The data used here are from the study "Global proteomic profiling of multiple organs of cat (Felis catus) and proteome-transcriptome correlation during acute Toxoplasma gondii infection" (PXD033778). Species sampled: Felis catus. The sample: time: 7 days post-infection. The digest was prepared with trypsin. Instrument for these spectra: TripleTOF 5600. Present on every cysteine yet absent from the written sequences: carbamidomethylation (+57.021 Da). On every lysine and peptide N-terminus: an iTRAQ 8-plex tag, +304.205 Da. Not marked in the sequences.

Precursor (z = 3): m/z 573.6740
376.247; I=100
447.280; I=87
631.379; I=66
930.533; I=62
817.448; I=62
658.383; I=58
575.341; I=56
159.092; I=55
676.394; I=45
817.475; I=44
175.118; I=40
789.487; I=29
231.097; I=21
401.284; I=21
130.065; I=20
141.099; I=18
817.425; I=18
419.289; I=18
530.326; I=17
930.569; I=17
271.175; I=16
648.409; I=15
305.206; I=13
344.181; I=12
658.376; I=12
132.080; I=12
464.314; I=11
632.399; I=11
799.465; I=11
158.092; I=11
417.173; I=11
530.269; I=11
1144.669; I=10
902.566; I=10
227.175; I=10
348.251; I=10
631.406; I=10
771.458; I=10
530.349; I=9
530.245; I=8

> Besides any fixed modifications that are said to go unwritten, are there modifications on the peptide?
Modifications to report: none.

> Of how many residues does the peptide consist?
12 residues.

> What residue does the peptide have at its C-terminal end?
R (arginine).

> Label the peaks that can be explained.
{"158.092": "y1-NH3", "159.092": "immonium W", "175.118": "y1", "227.175": "int LL", "231.097": "int TE", "271.175": "y2-NH3", "344.181": "int TEL", "348.251": "a1", "376.247": "b1", "401.284": "y3", "417.173": "int WTE", "419.289": "a2", "447.280": "b2", "530.326": "y4", "575.341": "b3", "631.379": "y5", "658.383": "b4-H2O", "676.394": "b4", "771.458": "b5-H2O", "789.487": "b5", "817.448": "y6", "902.566": "b6", "930.533": "y7", "1144.669": "y9"}

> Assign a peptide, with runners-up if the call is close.
1. AAQTLLWTELIR | 0.99

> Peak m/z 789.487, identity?
You are looking at b5 at m/z 789.487, which corresponds to the first 5 residues (AAQTL), charge 1+.

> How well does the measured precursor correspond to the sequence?
Error -1.9 ppm vs. calculated m/z 573.6751.